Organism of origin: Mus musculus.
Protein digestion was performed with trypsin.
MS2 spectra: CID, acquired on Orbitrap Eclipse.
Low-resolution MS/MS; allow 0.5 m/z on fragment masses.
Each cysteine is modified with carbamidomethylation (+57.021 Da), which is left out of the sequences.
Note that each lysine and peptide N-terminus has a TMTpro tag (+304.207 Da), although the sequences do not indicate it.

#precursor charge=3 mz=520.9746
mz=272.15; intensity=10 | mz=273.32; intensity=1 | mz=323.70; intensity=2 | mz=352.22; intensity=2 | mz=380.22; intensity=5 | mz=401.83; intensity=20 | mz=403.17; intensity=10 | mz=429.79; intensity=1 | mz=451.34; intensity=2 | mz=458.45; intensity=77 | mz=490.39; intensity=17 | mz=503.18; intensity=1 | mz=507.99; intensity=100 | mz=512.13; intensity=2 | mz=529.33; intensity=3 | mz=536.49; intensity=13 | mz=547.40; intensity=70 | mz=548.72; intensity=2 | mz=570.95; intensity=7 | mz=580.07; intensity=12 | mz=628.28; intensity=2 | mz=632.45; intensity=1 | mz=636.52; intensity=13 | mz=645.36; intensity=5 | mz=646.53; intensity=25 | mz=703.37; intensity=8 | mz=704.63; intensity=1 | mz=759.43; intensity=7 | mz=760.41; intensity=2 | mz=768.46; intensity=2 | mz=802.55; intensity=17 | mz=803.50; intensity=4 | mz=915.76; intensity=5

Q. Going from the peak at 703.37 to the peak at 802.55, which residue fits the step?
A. Delta = 99.18; match: valine (V) (residue mass 99.07).

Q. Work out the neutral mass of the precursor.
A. Taking the proton mass 1.00728 off the m/z and then multiplying by 3 gives 1559.902 Da.

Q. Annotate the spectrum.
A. y2 = 272.15 | y3 = 403.17 | y4 = 490.39 | y5 = 547.40 | y6 = 646.53 | y7 = 759.43 | y7++ = 380.22 | b4 = 703.37 | b4++ = 352.22 | b5 = 802.55 | b5++ = 401.83 | b6 = 915.76 | b6++ = 458.45 | b7++ = 507.99 | b8++ = 536.49 | b9++ = 580.07 | b10++ = 645.36 | y5-H2O = 529.33 | b9-H2O++ = 570.95 | b10-H2O++ = 636.52 | y7 13C = 760.41 | b5 13C = 803.50

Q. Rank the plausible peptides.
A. LDVAVLVGSMPR
Posterior probability: 99%

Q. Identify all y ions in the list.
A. y2, y3, y4, y5, y6 and y7.

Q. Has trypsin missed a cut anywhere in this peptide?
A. Zero.